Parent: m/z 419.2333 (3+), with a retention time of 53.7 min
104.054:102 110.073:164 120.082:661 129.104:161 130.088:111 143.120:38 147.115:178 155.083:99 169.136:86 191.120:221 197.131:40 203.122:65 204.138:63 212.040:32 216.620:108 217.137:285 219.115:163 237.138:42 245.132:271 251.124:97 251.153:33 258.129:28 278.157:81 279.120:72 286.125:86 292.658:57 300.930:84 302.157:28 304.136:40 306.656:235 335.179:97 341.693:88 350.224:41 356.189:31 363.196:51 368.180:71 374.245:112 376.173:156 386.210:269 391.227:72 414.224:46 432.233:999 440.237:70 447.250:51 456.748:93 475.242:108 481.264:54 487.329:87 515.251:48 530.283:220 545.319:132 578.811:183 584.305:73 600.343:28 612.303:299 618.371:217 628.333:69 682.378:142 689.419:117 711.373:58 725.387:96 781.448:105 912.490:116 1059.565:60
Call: VPFMVHIPGMK
Reliability: 99%
Mods: none
Theoretical neutral mass: 1254.6617 Da
Precursor error: +13.0 ppm
Matched intensity: 77%
Cleavages seen: 10 of 10
Order not shown by the fragments: none
Peak identities: 147.12 = y1 | 278.16 = y2 | 335.18 = y3 | 432.23 = y4 | 216.62 = y4++ | 545.32 = y5 | 682.38 = y6 | 341.69 = y6++ | 781.45 = y7 | 391.23 = y7++ | 912.49 = y8 | 456.75 = y8++ | 1059.57 = y9 | 530.28 = y9++ | 578.81 = y10++ | 386.21 = y10+++ | 197.13 = b2 | 475.24 = b4 | 711.37 = b6 | 356.19 = b6++ | 129.10 = y1-H2O | 130.09 = y1-NH3 | 414.22 = y4-H2O | 169.14 = a2 | 447.25 = a4 | 155.08 = int(PG) | 217.14 = int(PF-CO) | 237.14 = int(VH) | 245.13 = int(PF) | 251.12 = int(FM-CO) | 251.15 = int(HI) | 279.12 = int(FM) | 286.13 = int(PGM) | 350.22 = int(VHI) | 368.18 = int(MVH) | 376.17 = int(PFM) | 481.26 = int(MVHI) | 515.25 = int(FMVH) | 612.30 = int(PFMVH) | 725.39 = int(PFMVHI) | 104.05 = immonium M | 110.07 = immonium H | 120.08 = immonium F

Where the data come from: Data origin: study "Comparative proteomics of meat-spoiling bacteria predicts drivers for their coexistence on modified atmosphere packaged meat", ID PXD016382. The sample: material: bacterial cells; medium: meat simulation medium; time: exponential growth phase. Digested with trypsin. Instrument: Q Exactive HF-X (fragmentation by HCD).